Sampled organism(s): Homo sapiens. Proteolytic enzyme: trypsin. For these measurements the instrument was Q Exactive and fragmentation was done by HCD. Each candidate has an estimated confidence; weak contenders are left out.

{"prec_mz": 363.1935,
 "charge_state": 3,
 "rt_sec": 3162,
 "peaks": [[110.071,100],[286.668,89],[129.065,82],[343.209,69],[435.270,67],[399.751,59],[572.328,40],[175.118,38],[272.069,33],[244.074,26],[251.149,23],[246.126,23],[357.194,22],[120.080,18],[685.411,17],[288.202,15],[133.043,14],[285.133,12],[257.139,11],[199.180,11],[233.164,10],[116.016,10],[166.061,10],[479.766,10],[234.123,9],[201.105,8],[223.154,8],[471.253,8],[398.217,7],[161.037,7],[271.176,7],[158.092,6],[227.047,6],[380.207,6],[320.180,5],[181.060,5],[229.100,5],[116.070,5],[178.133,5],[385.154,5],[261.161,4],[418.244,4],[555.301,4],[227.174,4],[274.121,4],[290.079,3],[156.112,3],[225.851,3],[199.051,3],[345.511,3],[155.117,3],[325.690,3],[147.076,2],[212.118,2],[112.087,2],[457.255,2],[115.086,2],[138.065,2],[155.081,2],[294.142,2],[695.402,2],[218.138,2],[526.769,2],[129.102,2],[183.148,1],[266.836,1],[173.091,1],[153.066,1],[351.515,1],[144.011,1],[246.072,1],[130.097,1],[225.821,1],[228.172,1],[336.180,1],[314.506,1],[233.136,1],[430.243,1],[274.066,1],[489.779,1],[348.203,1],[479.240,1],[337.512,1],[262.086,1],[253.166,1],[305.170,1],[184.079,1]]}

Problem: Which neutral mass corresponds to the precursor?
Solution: 1086.559 Da [(m/z − 1.00728) × 3].

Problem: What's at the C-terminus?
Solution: Arginine, i.e. R.

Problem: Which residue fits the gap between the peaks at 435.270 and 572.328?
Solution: Subtraction gives 137.058, which matches the residue mass of histidine (H) (137.059).

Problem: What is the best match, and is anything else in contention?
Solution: EC(cam)ILHFLR
Assignment confidence: 99%

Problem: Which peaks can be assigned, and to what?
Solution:
y1 +R: 175.118
y2 +L: 288.202
y3 +F: 435.270
y3²⁺: 218.138
y4 +H: 572.328
y4²⁺: 286.668
y5 +L: 685.411
y5²⁺: 343.209
y6²⁺ +I: 399.751
y6³⁺: 266.836
y7²⁺ +C(cam): 479.766
y7³⁺: 320.180
b2 +EC(cam): 290.079
y1-NH3: 158.092
y2-NH3: 271.176
y3-NH3: 418.244
y4-NH3: 555.301
y7-NH3²⁺: 471.253
b2-H2O: 272.069
b3-H2O: 385.154
a2: 262.086
precursor-H2O³⁺: 357.194
int(IL-CO): 199.180
int(LH-CO): 223.154
int(IL): 227.174
int(FL-CO): 233.164
int(C(cam)I-CO): 246.126
int(LH): 251.149
int(HF-CO): 257.139
int(FL): 261.161
int(C(cam)I): 274.121
int(HF): 285.133
int(LHF): 398.217
Imm-H: 110.071
Imm-R-NH3: 112.087
Imm-F: 120.080
Imm-C(cam): 133.043